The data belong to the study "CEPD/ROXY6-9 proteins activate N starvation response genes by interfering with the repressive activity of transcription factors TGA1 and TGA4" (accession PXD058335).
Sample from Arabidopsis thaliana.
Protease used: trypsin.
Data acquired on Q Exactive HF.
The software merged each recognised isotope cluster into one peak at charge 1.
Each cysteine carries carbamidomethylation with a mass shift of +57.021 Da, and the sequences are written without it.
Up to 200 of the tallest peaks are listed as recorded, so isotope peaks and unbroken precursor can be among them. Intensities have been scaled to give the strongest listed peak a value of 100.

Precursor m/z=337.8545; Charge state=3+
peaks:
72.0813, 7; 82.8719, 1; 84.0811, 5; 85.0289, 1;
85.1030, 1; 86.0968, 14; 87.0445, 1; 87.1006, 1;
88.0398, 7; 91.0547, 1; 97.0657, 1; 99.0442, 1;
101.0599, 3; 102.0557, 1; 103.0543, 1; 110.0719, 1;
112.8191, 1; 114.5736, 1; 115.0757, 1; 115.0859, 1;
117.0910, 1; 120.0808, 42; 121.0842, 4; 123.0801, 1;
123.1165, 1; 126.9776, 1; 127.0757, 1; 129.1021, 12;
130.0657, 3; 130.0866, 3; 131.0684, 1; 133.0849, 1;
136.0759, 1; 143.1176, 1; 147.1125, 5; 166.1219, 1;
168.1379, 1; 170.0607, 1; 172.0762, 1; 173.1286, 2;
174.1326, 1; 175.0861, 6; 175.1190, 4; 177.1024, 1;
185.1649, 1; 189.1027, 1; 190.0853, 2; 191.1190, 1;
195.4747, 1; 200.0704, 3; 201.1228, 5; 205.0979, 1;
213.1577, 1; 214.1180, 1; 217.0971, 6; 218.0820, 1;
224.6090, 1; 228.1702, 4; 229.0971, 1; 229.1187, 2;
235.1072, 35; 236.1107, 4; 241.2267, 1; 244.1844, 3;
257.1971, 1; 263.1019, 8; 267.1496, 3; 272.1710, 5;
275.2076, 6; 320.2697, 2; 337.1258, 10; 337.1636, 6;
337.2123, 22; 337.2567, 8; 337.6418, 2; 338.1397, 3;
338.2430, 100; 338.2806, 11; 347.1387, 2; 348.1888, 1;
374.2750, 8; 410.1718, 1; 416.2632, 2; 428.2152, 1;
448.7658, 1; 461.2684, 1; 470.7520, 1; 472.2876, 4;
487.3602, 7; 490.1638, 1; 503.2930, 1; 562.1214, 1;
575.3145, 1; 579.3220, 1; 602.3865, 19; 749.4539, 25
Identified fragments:
147.1125	y1+ +K
275.2076	y2+ +K
374.2750	y3+ +V
487.3602	y4+ +I
244.1844	y4++
602.3865	y5+ +D
749.4539	y6+ +F
448.7658	y7++ +F
263.1019	b2+ +DF
410.1718	b3+ +F
129.1021	y1-H2O+
130.0866	y1-NH3+
257.1971	y2-H2O+
88.0398	a1+
235.1072	a2+
185.1649	internal IV-CO
201.1228	internal DI-CO
213.1577	internal IV
228.1702	internal VK
229.1187	internal DI
72.0813	imm V
84.0811	imm K-NH3
86.0968	imm L/I
120.0808	imm F
87.1006	imm L/I 13C
121.0842	imm F 13C
236.1107	a2+ 13C
Best candidate: DFFDIVKK (confidence 0.99)
Mods: none; Chemical formula: C49H74N10O13; Bond coverage: 7 of 7